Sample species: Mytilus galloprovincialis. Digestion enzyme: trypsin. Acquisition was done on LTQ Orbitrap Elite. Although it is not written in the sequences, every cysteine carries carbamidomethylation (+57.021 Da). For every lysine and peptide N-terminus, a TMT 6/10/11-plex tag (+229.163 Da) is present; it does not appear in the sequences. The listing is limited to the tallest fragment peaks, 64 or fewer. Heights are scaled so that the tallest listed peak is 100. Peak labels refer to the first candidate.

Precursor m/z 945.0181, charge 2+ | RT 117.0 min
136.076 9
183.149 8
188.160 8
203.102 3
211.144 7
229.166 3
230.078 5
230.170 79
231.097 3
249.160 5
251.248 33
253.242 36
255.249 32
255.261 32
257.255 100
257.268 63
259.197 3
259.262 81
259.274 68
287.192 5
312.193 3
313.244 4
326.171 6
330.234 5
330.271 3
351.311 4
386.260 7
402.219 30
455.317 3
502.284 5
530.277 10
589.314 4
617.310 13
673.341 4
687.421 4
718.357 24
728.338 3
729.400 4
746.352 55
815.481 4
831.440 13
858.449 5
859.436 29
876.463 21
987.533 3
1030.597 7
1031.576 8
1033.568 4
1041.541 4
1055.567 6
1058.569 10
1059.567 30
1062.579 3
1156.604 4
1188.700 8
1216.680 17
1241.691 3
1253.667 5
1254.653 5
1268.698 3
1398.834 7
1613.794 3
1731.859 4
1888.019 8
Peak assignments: 230.170 cleaved tag, 746.352 b5, 402.219 b2, 859.436 b6, 718.357 a5, 831.440 a6, 617.310 b4, 530.277 b3, 1030.597 y7, 502.284 a3, 287.192 b1, 589.314 a4, 673.341 y6, 259.197 a1, 728.338 b5-18
Candidates, best first:
* GDQSEIKPLTEDV - 0.99
Modifications: only the fixed ones | Calculated mass: 1888.0195 Da | Precursor error: +1.1 ppm | Matched intensity: 28% | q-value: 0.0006 | Protein match: Very low-density lipoprotein receptor (MGAL_10B034694, A0A8B6H6X5) | Position in protein: 928-940 | Neutral mass: 1888.022 Da | Residues the ladder does not order: P8-V13